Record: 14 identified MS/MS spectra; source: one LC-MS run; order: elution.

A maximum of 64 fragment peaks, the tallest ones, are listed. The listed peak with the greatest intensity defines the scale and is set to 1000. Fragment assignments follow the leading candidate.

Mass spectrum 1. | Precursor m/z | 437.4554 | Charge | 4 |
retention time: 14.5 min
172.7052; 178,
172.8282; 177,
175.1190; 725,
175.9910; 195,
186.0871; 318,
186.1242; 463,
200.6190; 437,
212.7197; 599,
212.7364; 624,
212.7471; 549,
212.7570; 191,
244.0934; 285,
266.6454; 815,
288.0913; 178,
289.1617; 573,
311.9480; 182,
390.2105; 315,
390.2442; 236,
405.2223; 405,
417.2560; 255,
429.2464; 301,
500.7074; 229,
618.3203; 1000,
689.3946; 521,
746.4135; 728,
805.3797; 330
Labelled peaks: 175.1190 y1 +R, 289.1617 y2 +N, 417.2560 y3 +K, 266.6454 y4++ +D, 805.3797 y7 +SAD, 186.1242 b2 +GK, 200.6190 y3-NH3++
Rank 1: GKDQTSSHTSADDKNR
Certainty: very likely
Formula: C67H111N25O30 | Precursor mass error: -0.2 ppm | Protein: Cytokine-like nuclear factor N-PAC (Glyr1, Q922P9) | Position in protein: 95-110 | Organism: Mus musculus | Observed mass: 1745.792 Da

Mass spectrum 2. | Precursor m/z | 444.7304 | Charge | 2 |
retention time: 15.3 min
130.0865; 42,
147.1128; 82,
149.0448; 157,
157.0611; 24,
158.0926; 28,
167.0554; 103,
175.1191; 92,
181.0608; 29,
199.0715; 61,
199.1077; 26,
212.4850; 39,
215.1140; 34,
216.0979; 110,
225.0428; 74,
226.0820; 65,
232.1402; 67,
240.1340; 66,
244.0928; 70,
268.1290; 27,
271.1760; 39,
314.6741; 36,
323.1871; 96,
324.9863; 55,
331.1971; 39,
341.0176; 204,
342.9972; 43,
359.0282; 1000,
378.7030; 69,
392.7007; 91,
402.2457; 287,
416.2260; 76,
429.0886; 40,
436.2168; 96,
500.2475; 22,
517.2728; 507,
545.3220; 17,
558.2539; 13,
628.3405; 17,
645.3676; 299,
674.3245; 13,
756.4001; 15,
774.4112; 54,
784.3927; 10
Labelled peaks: 175.1191 y1 +R, 232.1402 y2 +G, 402.2457 y4 +AV, 517.2728 y5 +D, 645.3676 y6 +K, 323.1871 y6++, 774.4112 y7 +E, 244.0928 b2 +NE, 558.2539 b5 +KDA, 158.0926 y1-NH3, 215.1140 y2-NH3, 500.2475 y5-NH3, 628.3405 y6-NH3, 314.6741 y6-NH3++, 756.4001 y7-H2O, 378.7030 y7-H2O++, 226.0820 b2-H2O, 216.0979 a2, 436.2168 p-NH3++
Rank 1: NEKDAVGR
Certainty: near certain
Formula: C35H61N13O14 | Precursor mass error: +0.2 ppm | Protein: E3 ubiquitin-protein ligase TRIP12 (Trip12, G5E870) | Position in protein: 1208-1215 | Organism: Mus musculus | Observed mass: 887.446 Da

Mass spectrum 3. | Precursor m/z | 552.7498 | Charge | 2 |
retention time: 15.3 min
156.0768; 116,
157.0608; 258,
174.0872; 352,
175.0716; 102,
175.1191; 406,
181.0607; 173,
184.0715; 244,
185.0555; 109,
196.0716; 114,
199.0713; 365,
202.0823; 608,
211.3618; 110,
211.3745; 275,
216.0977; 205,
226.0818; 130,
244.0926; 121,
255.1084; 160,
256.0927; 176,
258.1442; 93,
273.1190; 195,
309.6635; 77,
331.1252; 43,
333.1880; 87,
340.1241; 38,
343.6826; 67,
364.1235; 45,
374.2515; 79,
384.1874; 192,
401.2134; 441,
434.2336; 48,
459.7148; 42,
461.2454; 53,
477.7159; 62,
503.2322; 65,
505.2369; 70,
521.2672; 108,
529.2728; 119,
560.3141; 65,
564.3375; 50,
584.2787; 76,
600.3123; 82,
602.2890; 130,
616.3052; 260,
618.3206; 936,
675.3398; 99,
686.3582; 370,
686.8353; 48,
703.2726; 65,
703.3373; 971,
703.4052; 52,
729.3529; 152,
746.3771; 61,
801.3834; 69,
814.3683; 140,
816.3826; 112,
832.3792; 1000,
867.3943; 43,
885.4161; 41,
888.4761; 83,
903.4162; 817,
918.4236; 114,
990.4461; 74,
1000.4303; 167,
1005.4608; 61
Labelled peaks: 175.1191 y1 +R, 401.2134 y3 +PE, 529.2728 y4 +Q, 616.3052 y5 +S, 703.3373 y6 +S, 832.3792 y7 +E, 903.4162 y8 +A, 990.4461 y9 +S, 202.0823 b2 +NS, 273.1190 b3 +A, 384.1874 y3-NH3, 814.3683 y7-H2O, 184.0715 b2-H2O, 185.0555 b2-NH3, 255.1084 b3-H2O, 256.0927 b3-NH3, 174.0872 a2, 157.0608 internal SS-H2O, 175.0716 internal SS, 216.0977 internal SQ
Rank 1: NSAESSQPER
Certainty: near certain
Formula: C42H69N15O20 | Precursor mass error: +0.6 ppm | Protein: Nucleolar protein 8 (Nol8, Q3UHX0) | Position in protein: 382-391 | Organism: Mus musculus | Observed mass: 1103.485 Da

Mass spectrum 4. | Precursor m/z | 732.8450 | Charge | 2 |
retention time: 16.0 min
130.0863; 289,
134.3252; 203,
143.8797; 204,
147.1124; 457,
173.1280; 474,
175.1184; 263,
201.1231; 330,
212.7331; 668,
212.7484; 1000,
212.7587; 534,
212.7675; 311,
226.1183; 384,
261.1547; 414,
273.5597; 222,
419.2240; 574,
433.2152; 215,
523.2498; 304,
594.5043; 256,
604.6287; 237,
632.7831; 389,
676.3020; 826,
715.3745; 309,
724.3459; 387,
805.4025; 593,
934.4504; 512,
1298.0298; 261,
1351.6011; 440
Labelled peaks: 147.1124 y1 +K, 261.1547 y2 +N, 419.2240 y4 +SA, 805.4025 y7 +KEE, 934.4504 y8 +E, 632.7831 y11++ +SDQ, 1351.6011 y12 +S, 676.3020 y12++, 201.1231 b2 +LS, 130.0863 y1-NH3, 173.1280 a2
Rank 1: LSSDQEKEESANK
Certainty: near certain
Formula: C58H97N17O27 | Precursor mass error: +1.0 ppm | Protein: Kinesin-like protein KIF20B (Kif20b, Q80WE4) | Position in protein: 204-216 | Organism: Mus musculus | Observed mass: 1463.675 Da

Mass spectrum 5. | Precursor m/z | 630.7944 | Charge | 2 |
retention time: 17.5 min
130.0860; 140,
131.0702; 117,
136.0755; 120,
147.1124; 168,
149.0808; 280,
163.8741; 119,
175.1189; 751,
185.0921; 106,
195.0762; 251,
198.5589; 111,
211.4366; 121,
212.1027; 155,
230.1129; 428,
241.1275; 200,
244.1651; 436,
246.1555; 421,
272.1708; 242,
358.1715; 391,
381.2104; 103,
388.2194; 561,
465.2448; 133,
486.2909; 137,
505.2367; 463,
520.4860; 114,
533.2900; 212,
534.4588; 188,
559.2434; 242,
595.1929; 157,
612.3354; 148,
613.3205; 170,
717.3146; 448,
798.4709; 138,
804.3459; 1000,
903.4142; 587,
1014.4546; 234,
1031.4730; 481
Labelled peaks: 175.1189 y1 +R, 505.2367 y4 +SNE, 717.3146 y6 +PD, 804.3459 y7 +S, 903.4142 y8 +V, 1031.4730 y9 +Q, 230.1129 b2 +TQ, 358.1715 b3 +Q, 1014.4546 y9-NH3, 212.1027 b2-H2O, 185.0921 internal SP
Rank 1: TQQVSPDSNER
Certainty: near certain
Formula: C49H81N17O22 | Precursor mass error: +0.0 ppm | Protein: LEK1 (Cenpf, Q155P7) | Position in protein: 646-656 | Organism: Mus musculus | Observed mass: 1259.574 Da

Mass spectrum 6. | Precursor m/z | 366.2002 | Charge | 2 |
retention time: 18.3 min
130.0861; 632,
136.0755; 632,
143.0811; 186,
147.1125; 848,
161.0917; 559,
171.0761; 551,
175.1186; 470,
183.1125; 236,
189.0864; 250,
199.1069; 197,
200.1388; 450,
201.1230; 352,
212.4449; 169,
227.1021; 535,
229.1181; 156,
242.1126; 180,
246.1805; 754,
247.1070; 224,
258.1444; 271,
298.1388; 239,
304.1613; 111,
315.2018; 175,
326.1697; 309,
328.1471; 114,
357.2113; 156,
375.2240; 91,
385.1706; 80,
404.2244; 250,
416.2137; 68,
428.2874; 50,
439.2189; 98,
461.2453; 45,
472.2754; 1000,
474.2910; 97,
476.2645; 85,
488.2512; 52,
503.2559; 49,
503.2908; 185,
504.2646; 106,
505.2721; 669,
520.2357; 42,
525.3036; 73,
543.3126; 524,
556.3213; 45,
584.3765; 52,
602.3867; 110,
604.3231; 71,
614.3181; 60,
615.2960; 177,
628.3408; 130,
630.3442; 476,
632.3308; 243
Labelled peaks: 147.1125 y1 +K, 246.1805 y2 +V, 375.2240 y3 +E, 472.2754 y4 +P, 543.3126 y5 +A, 630.3442 y6 +S, 189.0864 b2 +TS, 130.0861 y1-NH3, 357.2113 y3-H2O, 525.3036 y5-H2O, 171.0761 b2-H2O, 242.1126 b3-H2O, 161.0917 a2, 199.1069 internal PE-CO, 201.1230 internal EV-CO, 227.1021 internal PE, 229.1181 internal EV, 298.1388 internal APE, 326.1697 internal PEV, 385.1706 internal SAPE
Rank 1: TSAPEVK
Certainty: near certain
Formula: C31H54N8O12 | Precursor mass error: -0.4 ppm | Protein: AHNAK nucleoprotein (Ahnak, E9Q616) | Position in protein: 526-532 | Organism: Mus musculus | Observed mass: 730.386 Da

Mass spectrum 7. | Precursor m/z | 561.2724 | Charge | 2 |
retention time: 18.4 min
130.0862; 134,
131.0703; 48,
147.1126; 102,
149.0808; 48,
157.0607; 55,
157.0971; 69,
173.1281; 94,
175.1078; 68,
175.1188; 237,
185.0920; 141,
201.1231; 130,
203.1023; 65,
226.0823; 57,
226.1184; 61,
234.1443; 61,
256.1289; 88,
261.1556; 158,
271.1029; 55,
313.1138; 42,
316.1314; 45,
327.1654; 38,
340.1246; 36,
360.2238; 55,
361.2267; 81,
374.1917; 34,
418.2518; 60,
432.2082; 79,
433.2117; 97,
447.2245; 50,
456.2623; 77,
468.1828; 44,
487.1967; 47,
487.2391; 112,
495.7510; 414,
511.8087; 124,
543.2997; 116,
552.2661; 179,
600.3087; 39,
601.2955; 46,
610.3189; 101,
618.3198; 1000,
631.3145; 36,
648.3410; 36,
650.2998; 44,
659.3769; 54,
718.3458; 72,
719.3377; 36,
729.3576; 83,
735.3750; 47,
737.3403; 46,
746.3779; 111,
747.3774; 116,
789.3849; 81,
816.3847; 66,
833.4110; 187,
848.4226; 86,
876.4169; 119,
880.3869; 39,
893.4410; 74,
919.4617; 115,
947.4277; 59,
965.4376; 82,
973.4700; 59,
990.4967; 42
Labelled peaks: 175.1188 y1 +R, 418.2518 y3 +SR, 648.3410 y5 +TE, 735.3750 y6 +S, 893.4410 y8 +SA, 447.2245 y8++, 990.4967 y9 +P, 495.7510 y9++, 316.1314 b3 +MPS, 947.4277 b9, 631.3145 y5-NH3, 718.3458 y6-NH3, 789.3849 y7-NH3, 876.4169 y8-NH3, 973.4700 y9-NH3, 487.2391 y9-NH3++, 552.2661 p-H2O++, 256.1289 internal PSA
Rank 1: MPSASTESRR
Certainty: near certain
Formula: C43H76N16O17S | Precursor mass error: +0.7 ppm | Protein: E3 ubiquitin-protein ligase UHRF2 (Uhrf2, Q7TMI3) | Position in protein: 416-425 | Organism: Mus musculus | Observed mass: 1120.530 Da

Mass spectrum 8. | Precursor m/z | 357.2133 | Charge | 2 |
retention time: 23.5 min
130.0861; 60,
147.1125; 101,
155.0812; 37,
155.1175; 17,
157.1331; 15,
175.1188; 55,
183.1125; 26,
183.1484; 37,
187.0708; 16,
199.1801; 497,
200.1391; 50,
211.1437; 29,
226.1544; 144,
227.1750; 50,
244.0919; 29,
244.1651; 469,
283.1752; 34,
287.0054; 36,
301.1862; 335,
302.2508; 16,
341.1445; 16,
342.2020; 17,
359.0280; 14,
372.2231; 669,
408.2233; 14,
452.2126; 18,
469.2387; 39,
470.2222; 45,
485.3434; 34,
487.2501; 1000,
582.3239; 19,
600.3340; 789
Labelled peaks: 147.1125 y1 +K, 244.1651 y2 +P, 301.1862 y3 +G, 372.2231 y4 +A, 487.2501 y5 +D, 600.3340 y6 +I, 227.1750 b2 +II, 342.2020 b3 +D, 130.0861 y1-NH3, 226.1544 y2-H2O, 283.1752 y3-H2O, 469.2387 y5-H2O, 470.2222 y5-NH3, 582.3239 y6-H2O, 199.1801 a2, 155.0812 internal GP, 187.0708 internal DA, 244.0919 internal DAG, 341.1445 internal DAGP
Rank 1: IIDAGPK
Certainty: near certain
Formula: C32H56N8O10 | Precursor mass error: +0.1 ppm | Observed mass: 712.412 Da

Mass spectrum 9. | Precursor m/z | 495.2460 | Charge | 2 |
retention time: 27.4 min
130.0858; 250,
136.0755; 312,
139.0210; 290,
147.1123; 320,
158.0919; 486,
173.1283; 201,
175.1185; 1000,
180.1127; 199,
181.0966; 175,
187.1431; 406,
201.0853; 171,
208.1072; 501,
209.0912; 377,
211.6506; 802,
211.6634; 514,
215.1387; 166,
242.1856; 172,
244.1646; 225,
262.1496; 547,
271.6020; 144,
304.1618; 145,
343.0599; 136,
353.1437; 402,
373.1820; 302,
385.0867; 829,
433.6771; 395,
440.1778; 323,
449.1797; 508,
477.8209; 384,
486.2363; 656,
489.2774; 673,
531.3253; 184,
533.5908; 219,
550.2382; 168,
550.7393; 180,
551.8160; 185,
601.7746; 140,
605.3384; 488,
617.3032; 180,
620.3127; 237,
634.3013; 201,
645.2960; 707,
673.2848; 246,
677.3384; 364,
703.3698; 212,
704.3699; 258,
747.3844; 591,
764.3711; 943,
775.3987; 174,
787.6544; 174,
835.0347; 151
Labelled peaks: 175.1185 y1 +R, 262.1496 y2 +S, 489.2774 y4 +NI, 620.3127 y5 +M, 677.3384 y6 +G, 764.3711 y7 +S, 158.0919 y1-NH3, 208.1072 b2-H2O, 209.0912 b2-NH3, 353.1437 b4-NH3, 486.2363 p-H2O++
Rank 1: QPSGMNISR
Certainty: near certain
Formula: C39H68N14O14S | Precursor mass error: +1.4 ppm | Protein: Ubinuclein-2 (Ubn2, Q80WC1) | Position in protein: 1081-1089 | Organism: Mus musculus | Observed mass: 988.477 Da

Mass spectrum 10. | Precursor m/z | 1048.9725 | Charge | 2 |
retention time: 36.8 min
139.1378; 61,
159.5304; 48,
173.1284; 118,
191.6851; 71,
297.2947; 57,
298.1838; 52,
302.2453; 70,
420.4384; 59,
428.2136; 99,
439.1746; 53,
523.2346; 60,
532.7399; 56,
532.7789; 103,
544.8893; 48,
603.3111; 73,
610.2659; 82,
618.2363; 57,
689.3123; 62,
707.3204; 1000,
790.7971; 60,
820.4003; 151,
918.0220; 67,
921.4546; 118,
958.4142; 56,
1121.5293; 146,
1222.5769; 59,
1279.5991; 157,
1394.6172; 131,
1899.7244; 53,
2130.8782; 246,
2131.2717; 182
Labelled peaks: 523.2346 y5, 610.2659 y6 +S, 707.3204 y7 +P, 820.4003 y8 +L, 921.4546 y9 +T, 1121.5293 y11 +AE, 1222.5769 y12 +T, 1279.5991 y13 +G, 1394.6172 y14 +D, 689.3123 y7-H2O, 428.2136 b5-H2O, 958.4142 b10-H2O, 173.1284 a2
Rank 1: SISGTEQDGTAETLPSSSSDK
Certainty: very likely
Formula: C83H137N23O40 | Precursor mass error: -4.2 ppm | Protein: Transcriptional regulator Kaiso (Zbtb33, Q8BN78) | Position in protein: 125-145 | Organism: Mus musculus | Observed mass: 2095.930 Da

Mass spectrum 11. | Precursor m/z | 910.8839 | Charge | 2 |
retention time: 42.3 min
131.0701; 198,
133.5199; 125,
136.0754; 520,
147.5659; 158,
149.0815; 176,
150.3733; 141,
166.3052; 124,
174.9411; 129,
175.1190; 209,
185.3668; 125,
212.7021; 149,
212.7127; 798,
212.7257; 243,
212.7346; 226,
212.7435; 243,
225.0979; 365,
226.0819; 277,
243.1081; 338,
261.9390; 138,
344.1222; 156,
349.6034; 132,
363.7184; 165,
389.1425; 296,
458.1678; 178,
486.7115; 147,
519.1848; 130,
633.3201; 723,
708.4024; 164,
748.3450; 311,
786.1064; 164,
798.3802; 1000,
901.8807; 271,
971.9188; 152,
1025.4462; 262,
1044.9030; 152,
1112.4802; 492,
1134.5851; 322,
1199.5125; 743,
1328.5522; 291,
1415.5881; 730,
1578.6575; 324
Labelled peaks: 175.1190 y1 +R, 633.3201 y5, 748.3450 y6 +D, 1025.4462 y8 +NY, 1112.4802 y9 +S, 1199.5125 y10 +S, 1328.5522 y11 +E, 1415.5881 y12 +S, 1578.6575 y13 +Y, 243.1081 b2 +QN, 225.0979 b2-H2O, 226.0819 b2-NH3, 389.1425 b3-NH3, 901.8807 p-H2O++, 136.0754 imm Y
Rank 1: QNYSESSNYDSELER
Certainty: near certain
Formula: C74H109N21O33 | Precursor mass error: +2.0 ppm | Protein: Transcriptional regulator ATRX (Atrx, Q61687) | Position in protein: 791-805 | Organism: Mus musculus | Observed mass: 1819.753 Da

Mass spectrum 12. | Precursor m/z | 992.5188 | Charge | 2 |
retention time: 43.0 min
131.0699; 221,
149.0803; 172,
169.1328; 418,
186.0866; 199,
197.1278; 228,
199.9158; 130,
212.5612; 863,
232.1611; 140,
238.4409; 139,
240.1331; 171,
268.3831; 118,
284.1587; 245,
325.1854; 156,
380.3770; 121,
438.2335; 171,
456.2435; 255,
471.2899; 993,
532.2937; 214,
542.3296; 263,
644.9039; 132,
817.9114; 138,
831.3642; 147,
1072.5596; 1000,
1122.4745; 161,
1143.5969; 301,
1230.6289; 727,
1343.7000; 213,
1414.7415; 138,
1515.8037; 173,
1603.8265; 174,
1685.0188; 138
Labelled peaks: 471.2899 y4, 542.3296 y5 +A, 1072.5596 y11, 1143.5969 y12 +A, 1230.6289 y13 +S, 1343.7000 y14 +I, 1414.7415 y15 +A, 1515.8037 y16 +T, 186.0866 b2 +GQ, 169.1328 internal PV-CO, 197.1278 internal PV, 284.1587 internal PVS, 325.1854 internal QPV, 456.2435 internal PVSTA
Rank 1: GQPVSTAISAPSTASSAPVQK
Certainty: very likely
Formula: C84H142N24O31 | Precursor mass error: -2.1 ppm | Protein: Bromodomain PHD finger transcription factor (Bptf, A2A654) | Position in protein: 2226-2246 | Organism: Mus musculus | Observed mass: 1983.023 Da

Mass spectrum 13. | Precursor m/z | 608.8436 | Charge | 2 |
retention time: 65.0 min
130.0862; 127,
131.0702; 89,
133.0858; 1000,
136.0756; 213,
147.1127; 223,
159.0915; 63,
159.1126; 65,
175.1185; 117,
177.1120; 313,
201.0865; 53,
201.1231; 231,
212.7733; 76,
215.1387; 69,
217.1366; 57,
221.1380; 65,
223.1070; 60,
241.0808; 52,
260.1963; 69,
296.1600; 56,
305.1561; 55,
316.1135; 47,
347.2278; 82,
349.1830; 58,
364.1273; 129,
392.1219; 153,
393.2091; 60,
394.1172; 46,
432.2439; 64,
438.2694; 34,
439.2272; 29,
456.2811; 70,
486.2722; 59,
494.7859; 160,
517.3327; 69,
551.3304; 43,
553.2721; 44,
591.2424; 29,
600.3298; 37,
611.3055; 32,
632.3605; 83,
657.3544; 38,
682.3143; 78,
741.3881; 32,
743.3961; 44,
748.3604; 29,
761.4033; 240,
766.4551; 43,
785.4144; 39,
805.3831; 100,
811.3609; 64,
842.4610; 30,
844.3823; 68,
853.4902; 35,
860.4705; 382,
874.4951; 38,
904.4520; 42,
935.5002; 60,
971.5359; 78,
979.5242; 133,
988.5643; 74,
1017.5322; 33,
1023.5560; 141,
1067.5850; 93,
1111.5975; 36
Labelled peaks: 147.1127 y1 +K, 260.1963 y2 +L, 347.2278 y3 +S, 517.3327 y5 +GI, 632.3605 y6 +D, 761.4033 y7 +E, 860.4705 y8 +V, 988.5643 y9 +K, 494.7859 y9++, 551.3304 y10++ +L, 456.2811 b4, 130.0862 y1-NH3, 743.3961 y7-H2O, 842.4610 y8-H2O, 971.5359 y9-NH3, 486.2722 y9-NH3++, 438.2694 b4-H2O, 201.1231 a2, 600.3298 p-NH3++
Rank 1: DLKVEDGISLK
Certainty: near certain
Formula: C53H93N13O19 | Precursor mass error: +1.3 ppm | Protein: Protein TASOR 2 (Tasor2, Q5DTT3) | Position in protein: 166-176 | Organism: Mus musculus | Observed mass: 1215.673 Da

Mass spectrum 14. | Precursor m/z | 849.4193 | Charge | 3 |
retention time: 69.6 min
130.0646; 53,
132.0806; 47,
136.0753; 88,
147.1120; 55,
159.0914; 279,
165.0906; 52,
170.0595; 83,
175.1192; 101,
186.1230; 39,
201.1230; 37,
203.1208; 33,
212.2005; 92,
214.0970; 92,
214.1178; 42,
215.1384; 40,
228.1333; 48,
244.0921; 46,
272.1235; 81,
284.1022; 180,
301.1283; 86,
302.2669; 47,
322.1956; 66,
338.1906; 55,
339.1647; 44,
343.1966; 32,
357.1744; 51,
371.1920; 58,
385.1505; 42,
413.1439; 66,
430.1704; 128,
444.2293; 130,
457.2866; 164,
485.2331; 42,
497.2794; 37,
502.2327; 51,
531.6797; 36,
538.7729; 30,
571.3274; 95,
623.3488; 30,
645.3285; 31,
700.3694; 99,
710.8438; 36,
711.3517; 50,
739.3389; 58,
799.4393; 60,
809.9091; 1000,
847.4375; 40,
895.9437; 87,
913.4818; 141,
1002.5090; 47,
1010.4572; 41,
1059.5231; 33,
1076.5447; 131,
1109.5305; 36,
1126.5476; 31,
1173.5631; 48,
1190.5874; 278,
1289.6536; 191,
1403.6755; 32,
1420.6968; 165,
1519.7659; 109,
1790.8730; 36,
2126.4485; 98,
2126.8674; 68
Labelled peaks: 175.1192 y1 +R, 457.2866 y4 +PGK, 571.3274 y5 +N, 700.3694 y6 +E, 799.4393 y7 +V, 913.4818 y8 +N, 1076.5447 y9 +Y, 538.7729 y9++, 1190.5874 y10 +N, 1289.6536 y11 +V, 645.3285 y11++, 1420.6968 y12 +M, 710.8438 y12++, 1519.7659 y13 +V, 1790.8730 y16 +GDV, 895.9437 y16++, 301.1283 b2 +WN, 430.1704 b3 +E, 1126.5476 b10, 1059.5231 y9-NH3, 1173.5631 y10-NH3, 1403.6755 y12-NH3, 284.1022 b2-NH3, 413.1439 b3-NH3, 739.3389 b6-NH3, 1010.4572 b9-NH3, 1109.5305 b10-NH3, 186.1230 internal GK, 214.1178 internal NV, 228.1333 internal LN, 244.0921 internal NE, 272.1235 internal VGD, 339.1647 internal NEL-H2O, 357.1744 internal NEL, 371.1920 internal VGDV, 444.2293 internal VMVN, 136.0753 imm Y, 159.0914 imm W, 711.3517 y12++ iso1
Rank 1: WNELNVGDVVMVNYNVENPGKR
Certainty: near certain
Formula: C111H172N32O35S | Precursor mass error: -0.9 ppm | Protein: E3 ubiquitin-protein ligase UHRF2 (Uhrf2, Q7TMI3) | Position in protein: 240-261 | Organism: Mus musculus | Observed mass: 2545.236 Da

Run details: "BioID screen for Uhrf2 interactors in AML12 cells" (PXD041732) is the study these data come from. The sample was taken from Mus musculus. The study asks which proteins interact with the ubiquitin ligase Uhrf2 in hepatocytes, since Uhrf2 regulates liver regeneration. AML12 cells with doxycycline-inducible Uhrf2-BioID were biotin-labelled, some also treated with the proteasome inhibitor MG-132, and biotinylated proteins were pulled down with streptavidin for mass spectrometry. Experimental condition: strain: AML12; material: hepatocyte cell line cells; genotype: doxycycline-inducible Uhrf2-BioID; treatment: doxycycline + MG-132; dose: doxycycline 10 ug/ml, MG-132 5 uM; medium: DMEM, 10% FBS, 1% penicillin/streptomycin, 50 uM biotin; extract: streptavidin pull-down of biotinylated proteins. Protease used: trypsin. The instrument used was Q Exactive HF.